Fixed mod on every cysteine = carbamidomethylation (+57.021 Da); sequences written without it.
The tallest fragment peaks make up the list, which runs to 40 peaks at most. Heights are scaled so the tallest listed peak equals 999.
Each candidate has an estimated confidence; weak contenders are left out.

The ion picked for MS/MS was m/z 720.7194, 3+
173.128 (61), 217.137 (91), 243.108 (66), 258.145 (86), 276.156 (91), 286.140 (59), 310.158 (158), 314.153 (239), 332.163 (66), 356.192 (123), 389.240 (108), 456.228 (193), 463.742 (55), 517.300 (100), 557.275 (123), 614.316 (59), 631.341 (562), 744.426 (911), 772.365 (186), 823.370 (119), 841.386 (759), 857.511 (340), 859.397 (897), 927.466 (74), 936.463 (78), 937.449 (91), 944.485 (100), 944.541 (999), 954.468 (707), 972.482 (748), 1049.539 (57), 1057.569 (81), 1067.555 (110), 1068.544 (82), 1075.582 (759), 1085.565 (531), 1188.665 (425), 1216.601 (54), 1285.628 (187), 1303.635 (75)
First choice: TK(bio)TTNSILMSLINQLEK
Est. probability: 70%
Also possible: none in contention
Assigned peaks: 243.108: int NQ | 258.145: y2-H2O | 276.156: y2 | 314.153: int LMS-H2O | 332.163: int LMS | 356.192: int INQ | 389.240: y3 | 456.228: b2 | 517.300: y4 | 557.275: b3 | 614.316: y5-NH3 | 631.341: y5 | 744.426: y6 | 772.365: b5 | 841.386: b6-H2O | 857.511: y7 | 859.397: b6 | 944.485: a7 | 944.541: y8 | 954.468: b7-H2O | 972.482: b7 | 1057.569: y9-H2O | 1067.555: b8-H2O | 1068.544: b8-NH3 | 1075.582: y9 | 1085.565: b8 | 1188.665: y10 | 1216.601: b9 | 1285.628: b10-H2O | 1303.635: b10

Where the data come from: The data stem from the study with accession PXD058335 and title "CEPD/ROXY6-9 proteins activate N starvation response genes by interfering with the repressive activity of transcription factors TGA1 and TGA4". Taxonomy: Arabidopsis thaliana. Conditions of this sample: strain: Col-0; material: root; treatment: biotin 150 µM, 1 h; extract: streptavidin pull-down of biotinylated proteins. The proteins underwent trypsin digestion. Mass spectrometer: Q Exactive HF. The software merged each recognised isotope cluster into one peak at charge 1.